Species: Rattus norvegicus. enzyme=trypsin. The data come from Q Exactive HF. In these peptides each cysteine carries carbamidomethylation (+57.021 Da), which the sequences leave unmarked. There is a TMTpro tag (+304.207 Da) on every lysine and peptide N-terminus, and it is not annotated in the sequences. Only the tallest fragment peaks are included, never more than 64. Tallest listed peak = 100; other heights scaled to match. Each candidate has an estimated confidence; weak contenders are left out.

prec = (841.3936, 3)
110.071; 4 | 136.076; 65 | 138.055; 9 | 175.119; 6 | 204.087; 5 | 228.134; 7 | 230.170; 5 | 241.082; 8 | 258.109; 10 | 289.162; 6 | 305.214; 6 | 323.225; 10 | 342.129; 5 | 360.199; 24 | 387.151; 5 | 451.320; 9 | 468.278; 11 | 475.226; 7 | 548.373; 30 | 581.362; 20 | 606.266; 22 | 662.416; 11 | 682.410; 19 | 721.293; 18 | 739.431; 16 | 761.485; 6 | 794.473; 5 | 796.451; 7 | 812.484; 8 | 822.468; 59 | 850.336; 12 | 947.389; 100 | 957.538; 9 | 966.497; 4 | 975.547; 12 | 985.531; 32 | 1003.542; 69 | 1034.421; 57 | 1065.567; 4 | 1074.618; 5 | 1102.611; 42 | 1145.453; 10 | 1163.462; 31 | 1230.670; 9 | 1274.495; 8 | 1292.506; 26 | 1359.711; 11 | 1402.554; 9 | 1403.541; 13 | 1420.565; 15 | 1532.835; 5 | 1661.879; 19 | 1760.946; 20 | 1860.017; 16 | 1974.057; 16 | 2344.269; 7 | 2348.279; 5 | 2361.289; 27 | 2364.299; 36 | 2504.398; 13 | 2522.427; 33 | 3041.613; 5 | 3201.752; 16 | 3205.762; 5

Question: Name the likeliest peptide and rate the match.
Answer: YLTGTYVQEESPEDMDAGGR
Conf.: very strong

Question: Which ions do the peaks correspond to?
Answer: 136.076 imm(Y), 175.119 y1, 228.134 internal VQ, 258.109 internal QE, 289.162 y3, 305.214 cleaved tag, 342.129 internal PED, 360.199 y4, 387.151 internal QEE, 468.278 b1, 475.226 y5, 581.362 b2, 606.266 y6, 682.410 b3, 721.293 y7, 739.431 b4, 822.468 b5-H2O, 850.336 y8, 947.389 y9, 975.547 a6, 985.531 b6-H2O, 1003.542 b6, 1034.421 y10, 1074.618 a7, 1102.611 b7, 1145.453 y11-H2O, 1163.462 y11, 1230.670 b8, 1274.495 y12-H2O, 1292.506 y12, 1359.711 b9, 1402.554 y13-H2O, 1403.541 y13-NH3, 1420.565 y13

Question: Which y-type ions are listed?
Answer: y1, y3, y4, y5, y6, y7, y8, y9, y10, y11, y12 and y13.

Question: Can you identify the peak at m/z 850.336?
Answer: The annotation at m/z 850.336 is y8, which stands for the last 8 residues (EDMDAGGR), charge 1+.

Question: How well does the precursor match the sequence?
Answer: Theory gives m/z 841.3941; the error is then -0.5 ppm.